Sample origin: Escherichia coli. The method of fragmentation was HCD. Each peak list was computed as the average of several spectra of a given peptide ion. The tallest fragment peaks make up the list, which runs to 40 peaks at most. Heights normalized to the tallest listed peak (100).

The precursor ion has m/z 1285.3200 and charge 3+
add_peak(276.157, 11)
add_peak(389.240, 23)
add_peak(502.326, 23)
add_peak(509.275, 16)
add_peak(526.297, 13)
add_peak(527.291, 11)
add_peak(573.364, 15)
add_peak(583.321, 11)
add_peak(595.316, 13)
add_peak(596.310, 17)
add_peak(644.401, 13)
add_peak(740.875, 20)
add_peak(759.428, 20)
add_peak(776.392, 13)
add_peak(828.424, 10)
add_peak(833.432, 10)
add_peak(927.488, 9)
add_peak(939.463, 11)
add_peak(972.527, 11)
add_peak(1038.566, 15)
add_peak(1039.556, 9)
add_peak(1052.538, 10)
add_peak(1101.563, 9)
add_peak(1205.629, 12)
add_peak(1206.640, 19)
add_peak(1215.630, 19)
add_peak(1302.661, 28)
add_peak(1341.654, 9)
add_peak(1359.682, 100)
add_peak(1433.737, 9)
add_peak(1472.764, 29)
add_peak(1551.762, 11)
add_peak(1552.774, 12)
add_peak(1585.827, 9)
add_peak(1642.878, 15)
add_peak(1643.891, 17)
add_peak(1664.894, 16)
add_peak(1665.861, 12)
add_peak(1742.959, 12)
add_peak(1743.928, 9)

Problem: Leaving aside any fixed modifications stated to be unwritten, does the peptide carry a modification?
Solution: None.

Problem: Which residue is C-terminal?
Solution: Lysine [K].

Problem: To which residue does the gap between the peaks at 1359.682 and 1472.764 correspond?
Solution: Gap 113.082: leucine or isoleucine (L/I), residue mass 113.084.

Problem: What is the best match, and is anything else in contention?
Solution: QVANLSPQTVEQNAAIFAEAEGLLGSNENVDAALLEK
Assignment confidence: 99%

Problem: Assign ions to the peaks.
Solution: 1359.68 -> y13, 1472.76 -> y14, 1302.66 -> y12, 389.24 -> y3, 502.33 -> y4, 759.43 -> y7, 1215.63 -> y11, 596.31 -> b6-NH3, 1643.89 -> y16 iso1, 1664.89 -> b16, 509.28 -> b5-NH3, 1038.57 -> b10, 1642.88 -> y16, 573.36 -> y5, 526.30 -> b5, 644.40 -> y6, 595.32 -> b6-H2O, 1552.77 -> b15 iso1, 1551.76 -> b15, 276.16 -> y2, 972.53 -> y9, 1039.56 -> b10 iso1, 1341.65 -> y13-H2O, 1585.83 -> y15

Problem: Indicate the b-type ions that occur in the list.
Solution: b5, b10, b15 and b16.